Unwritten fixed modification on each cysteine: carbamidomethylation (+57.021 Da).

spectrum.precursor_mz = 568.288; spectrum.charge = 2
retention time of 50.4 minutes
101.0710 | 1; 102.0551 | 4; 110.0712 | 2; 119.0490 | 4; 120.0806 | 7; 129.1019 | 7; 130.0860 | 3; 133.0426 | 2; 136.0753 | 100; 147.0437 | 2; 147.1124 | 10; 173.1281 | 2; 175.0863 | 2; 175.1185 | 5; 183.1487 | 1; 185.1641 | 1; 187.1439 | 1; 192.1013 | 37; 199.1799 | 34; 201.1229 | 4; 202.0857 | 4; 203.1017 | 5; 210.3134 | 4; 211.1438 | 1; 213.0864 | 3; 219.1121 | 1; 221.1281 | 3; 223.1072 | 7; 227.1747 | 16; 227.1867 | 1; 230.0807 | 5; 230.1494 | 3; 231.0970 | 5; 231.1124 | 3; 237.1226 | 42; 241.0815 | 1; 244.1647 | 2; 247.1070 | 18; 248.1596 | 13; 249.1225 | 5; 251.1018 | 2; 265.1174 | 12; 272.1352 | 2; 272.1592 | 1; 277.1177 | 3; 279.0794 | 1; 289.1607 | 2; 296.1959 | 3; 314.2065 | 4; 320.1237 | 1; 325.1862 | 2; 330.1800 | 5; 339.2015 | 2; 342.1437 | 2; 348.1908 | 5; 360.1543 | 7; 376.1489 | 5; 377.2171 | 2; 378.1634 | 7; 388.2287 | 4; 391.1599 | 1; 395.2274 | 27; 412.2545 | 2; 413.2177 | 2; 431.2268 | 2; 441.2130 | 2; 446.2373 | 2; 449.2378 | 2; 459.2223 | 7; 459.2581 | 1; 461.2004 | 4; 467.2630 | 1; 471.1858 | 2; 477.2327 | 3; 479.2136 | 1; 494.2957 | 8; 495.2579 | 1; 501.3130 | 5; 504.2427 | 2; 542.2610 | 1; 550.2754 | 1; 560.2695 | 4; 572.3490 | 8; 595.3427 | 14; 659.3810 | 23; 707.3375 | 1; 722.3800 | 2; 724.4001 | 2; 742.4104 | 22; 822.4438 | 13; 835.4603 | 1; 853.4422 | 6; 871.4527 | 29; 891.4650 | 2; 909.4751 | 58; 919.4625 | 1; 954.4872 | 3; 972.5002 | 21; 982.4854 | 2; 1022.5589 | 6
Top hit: unknown
Measured neutral mass: 1134.561 Da

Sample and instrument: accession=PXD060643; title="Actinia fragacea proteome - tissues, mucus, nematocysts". Origin (species): Actinia fragacea. The sample: material: nematocysts; extract: SDT buffer protein extract, trypsin digest. Peptides were produced with trypsin as the protease. These spectra were measured on Q Exactive HF.